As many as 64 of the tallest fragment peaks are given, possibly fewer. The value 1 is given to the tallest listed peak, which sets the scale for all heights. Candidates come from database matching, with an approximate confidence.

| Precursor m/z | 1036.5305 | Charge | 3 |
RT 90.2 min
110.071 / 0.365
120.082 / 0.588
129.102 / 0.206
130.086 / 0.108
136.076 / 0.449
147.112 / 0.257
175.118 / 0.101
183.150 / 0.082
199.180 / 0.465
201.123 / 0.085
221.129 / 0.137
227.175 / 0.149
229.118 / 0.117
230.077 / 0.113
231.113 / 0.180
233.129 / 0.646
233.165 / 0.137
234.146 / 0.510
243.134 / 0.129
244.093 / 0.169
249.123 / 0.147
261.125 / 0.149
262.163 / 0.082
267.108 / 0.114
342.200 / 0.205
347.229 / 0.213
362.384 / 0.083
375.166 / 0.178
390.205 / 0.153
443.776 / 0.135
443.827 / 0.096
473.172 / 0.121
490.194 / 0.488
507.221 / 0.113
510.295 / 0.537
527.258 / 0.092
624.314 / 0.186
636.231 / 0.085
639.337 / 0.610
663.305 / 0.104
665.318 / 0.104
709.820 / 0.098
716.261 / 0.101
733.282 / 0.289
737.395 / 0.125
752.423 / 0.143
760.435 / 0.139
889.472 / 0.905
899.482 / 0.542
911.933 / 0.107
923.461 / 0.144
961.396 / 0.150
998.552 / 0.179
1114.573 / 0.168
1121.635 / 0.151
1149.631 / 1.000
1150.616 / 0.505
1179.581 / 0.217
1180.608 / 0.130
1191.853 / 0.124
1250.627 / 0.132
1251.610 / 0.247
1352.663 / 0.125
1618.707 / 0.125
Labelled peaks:
ion	m/z
imm. H	110.07
imm. F	120.08
y1-H2O	129.10
y1-NH3	130.09
imm. Y	136.08
y1	147.11
a2	199.18
int LS	201.12
b2	227.18
int LD	229.12
int ND	230.08
int PY-CO	233.13
y2	234.15
int IE	243.13
int DQ	244.09
int PY	261.13
int HE	267.11
b3	342.20
y3	347.23
int PYN	375.17
int EFL	390.21
int PYND	490.19
b5	510.30
int LHEF	527.26
int PLHEF	624.31
y5	639.34
int PYNDQD	733.28
int PLHEFL	737.40
y6	752.42
b7	760.44
b8	889.47
y7	899.48
y8	998.55
a10	1121.64
b10	1149.63
Ranked matches: {"LLDAPLHEFLPYNDQDLDVFIEYLSK": 0.99}
PTMs: none | Share of listed intensity explained: 72% | Measured neutral mass: 3106.570 Da | Order not fixed by the main ion series: A4-P5, L6-H7, F9-L10, P11-D18, E22-Y23

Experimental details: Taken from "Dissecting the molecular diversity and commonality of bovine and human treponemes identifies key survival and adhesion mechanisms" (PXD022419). Conditions of this sample: material: cell pellet. The proteins were cleaved with trypsin. These spectra were measured on Q Exactive.